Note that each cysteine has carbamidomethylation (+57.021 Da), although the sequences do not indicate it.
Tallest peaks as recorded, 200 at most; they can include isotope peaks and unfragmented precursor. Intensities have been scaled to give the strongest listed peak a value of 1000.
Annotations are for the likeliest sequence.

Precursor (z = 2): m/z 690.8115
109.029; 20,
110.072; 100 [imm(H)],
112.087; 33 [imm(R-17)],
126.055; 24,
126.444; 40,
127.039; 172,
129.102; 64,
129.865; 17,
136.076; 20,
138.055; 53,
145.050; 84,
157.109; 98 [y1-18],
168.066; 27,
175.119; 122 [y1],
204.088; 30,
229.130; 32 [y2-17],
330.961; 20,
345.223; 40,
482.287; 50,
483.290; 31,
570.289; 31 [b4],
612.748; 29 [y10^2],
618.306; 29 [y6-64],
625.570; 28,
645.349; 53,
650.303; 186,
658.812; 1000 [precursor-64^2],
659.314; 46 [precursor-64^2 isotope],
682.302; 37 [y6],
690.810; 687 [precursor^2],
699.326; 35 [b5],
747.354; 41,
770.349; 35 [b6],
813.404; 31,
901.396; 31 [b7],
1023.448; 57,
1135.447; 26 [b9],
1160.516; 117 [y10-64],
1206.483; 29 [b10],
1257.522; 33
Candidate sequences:
1. RHFEEAMSM(ox)AR	highly likely
2. RHFEEAM(ox)SMAR	less likely
The fragments leave the site open.
Molecular formula: C56H89N19O18S2
Cleavages seen: 7 of 10
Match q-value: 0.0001
Protein match: CDC48 protein (SMACR_00109, A0A8S8ZNS3)
Residues: 757-767
Precursor neutral mass: 1379.608 Da
Stretches of unproven order: H2-E4, S8-M9

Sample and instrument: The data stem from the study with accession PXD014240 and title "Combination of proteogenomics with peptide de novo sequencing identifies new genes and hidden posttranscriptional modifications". Sample origin: Sordaria macrospora. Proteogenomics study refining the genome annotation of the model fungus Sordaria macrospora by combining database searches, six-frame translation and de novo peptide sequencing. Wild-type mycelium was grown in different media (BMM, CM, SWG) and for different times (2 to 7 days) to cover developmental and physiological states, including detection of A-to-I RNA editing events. The sample: strain: R19027 (wild type); genotype: wild type; genome: PRJNA391581; material: mycelium; time: 7 days; medium: BMM liquid medium; method: trypsin digestion, pH 8. The proteins underwent trypsin digestion.